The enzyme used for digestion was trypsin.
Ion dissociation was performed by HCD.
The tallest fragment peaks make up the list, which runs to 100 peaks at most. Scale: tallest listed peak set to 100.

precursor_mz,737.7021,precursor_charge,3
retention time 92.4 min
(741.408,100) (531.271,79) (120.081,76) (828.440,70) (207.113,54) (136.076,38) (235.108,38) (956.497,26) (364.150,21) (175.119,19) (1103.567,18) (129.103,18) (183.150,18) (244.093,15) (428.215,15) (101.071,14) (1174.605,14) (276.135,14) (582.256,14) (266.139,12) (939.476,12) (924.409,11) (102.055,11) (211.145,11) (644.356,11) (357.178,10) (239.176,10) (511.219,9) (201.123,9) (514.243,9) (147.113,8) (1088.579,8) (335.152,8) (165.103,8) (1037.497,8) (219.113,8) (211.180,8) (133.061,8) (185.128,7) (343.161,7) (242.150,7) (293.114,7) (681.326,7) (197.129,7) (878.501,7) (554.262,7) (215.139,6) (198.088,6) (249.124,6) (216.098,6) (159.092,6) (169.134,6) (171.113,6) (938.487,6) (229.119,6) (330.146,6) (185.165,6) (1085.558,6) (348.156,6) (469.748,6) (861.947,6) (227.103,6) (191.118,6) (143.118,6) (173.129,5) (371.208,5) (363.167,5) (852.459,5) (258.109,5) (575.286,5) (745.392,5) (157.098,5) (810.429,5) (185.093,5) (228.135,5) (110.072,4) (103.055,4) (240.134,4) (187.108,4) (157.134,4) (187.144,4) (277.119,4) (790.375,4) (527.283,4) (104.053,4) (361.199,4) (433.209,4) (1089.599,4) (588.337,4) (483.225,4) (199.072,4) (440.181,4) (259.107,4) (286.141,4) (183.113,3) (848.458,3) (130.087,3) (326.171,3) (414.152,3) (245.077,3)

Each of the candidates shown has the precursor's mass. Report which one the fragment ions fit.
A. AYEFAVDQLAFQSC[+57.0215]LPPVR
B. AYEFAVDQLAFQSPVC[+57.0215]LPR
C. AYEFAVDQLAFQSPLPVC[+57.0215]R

C. Matching the b and y ions to the spectrum gives 15 for A, 15 for B and 18 for C.

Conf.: firm
Explained peaks:
  101.07 imm. Q
  102.06 imm. E
  120.08 imm. F
  136.08 imm. Y
  143.12 int. AV-CO
  157.10 int. SP-CO
  157.13 int. LA-CO
  169.13 int. PV-CO
  171.11 int. AV
  175.12 y1
  183.15 int. PL-CO
  185.09 int. SP
  185.13 int. LA
  191.12 int. FA-CO
  197.13 int. PV
  198.09 int. QS-H2O
  207.11 a2
  211.15 int. PL
  216.10 int. QS
  219.11 int. FA
  235.11 b2
  242.15 int. QL
  244.09 int. DQ
  249.12 int. EF-CO
  259.11 int. EF-H2O
  266.14 y4++
  276.14 int. FQ
  277.12 int. EF
  286.14 int. AVD
  293.11 int. YE
  330.15 int. EFA-H2O
  335.15 y2
  343.16 int. VDQ
  348.16 int. EFA
  357.18 int. DQL
  363.17 int. FQS
  364.15 b3
  371.21 y6++
  428.22 int. DQLA
  433.21 int. FAVD
  440.18 int. YEF
  469.75 y8-H2O++
  483.23 a4
  511.22 b4
  514.24 y4-NH3
  531.27 y4
  554.26 a5
  582.26 b5
  644.36 y5
  681.33 b6
  741.41 y6
  810.43 y7-H2O
  828.44 y7
  924.41 b8
  938.49 y8-H2O
  939.48 y8-NH3
  956.50 y8
  1037.50 b9
  1085.56 y9-H2O
  1103.57 y9
  1174.61 y10